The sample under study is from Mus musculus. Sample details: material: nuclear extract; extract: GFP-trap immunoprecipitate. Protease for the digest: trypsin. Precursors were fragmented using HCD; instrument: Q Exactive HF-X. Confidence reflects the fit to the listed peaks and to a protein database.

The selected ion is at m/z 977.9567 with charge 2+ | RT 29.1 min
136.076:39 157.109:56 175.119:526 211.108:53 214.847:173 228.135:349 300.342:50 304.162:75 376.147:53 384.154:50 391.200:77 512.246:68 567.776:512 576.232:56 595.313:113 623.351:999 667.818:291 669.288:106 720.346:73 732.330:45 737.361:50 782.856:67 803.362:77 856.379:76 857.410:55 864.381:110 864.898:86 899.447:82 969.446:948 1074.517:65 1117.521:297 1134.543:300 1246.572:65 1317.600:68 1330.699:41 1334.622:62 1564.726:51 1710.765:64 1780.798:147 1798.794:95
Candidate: VQYTEAEPYHNYRER
Assignment confidence: high
Modified residues: none; Molecular formula: C86H123N25O28; Calculated monoisotopic mass: 1953.8969 Da; Precursor error: +1.0 ppm; Matched intensity: 68%; Bonds covered: 8 of 14; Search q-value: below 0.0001; Protein: Zinc finger CCCH domain-containing protein 18 (Zc3h18, Q0P678); Residues: 386-400; Species: Mus musculus; Neutral mass: 1953.899 Da; Stretches of unproven order: V1-Q2, A6-E7, P8-H10, N11-R13
Explained peaks: {"136.076": "immonium Y", "157.109": "y1-H2O", "175.119": "y1", "211.108": "b2-NH3", "228.135": "b2", "304.162": "y2", "391.200": "b3", "567.776": "y8++", "667.818": "y10++", "720.346": "y5-NH3", "732.330": "y11++", "737.361": "y5", "782.856": "y12++", "803.362": "b7-H2O", "857.410": "y6-NH3", "864.381": "y13++", "969.446": "prec-NH3++", "1117.521": "y8-NH3", "1134.543": "y8", "1246.572": "y9-NH3", "1317.600": "y10-NH3", "1334.622": "y10", "1564.726": "y12", "1710.765": "y13-NH3", "1780.798": "b14"}